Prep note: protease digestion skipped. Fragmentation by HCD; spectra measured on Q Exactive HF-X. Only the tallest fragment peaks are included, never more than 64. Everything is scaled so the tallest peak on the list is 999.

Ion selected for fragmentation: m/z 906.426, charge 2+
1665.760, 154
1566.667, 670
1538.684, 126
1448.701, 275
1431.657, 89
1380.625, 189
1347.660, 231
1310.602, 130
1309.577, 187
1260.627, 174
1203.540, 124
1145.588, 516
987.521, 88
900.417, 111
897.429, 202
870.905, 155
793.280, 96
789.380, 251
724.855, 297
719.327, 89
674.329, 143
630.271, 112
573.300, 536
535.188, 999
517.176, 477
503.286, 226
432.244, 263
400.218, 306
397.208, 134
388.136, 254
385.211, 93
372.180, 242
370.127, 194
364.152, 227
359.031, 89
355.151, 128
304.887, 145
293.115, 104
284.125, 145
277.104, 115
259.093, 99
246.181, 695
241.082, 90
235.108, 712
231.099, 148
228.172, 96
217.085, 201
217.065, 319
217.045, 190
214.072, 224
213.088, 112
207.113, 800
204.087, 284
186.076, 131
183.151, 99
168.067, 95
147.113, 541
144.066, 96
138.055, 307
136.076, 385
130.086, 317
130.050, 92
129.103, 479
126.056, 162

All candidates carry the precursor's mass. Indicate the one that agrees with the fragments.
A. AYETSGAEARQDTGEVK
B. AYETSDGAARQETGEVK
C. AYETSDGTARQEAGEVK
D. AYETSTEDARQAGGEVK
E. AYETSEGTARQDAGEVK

C, sequence AYETSDGTARQEAGEVK.

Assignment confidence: very strong
Peak identities: y1 (147.113) | y2 (246.181) | y4 (432.244) | y5 (503.286) | y9 (987.521) | y11 (1145.588) | y11^2 (573.300) | y12 (1260.627) | y13 (1347.660) | y13^2 (674.329) | y14 (1448.701) | y14^2 (724.855) | y15^2 (789.380) | y16^2 (870.905) | b2 (235.108) | b3 (364.152) | b12 (1309.577) | b13 (1380.625) | b14^2 (719.327) | b15 (1566.667) | b16 (1665.760) | y1-H2O (129.103) | y1-NH3 (130.086) | y2-H2O (228.172) | y14-NH3 (1431.657) | a2 (207.113) | a15 (1538.684) | prec-H2O^2 (897.429) | int(ET-H2O) (213.088) | int(ET) (231.099) | int(YE) (293.115) | imm. Y (136.076)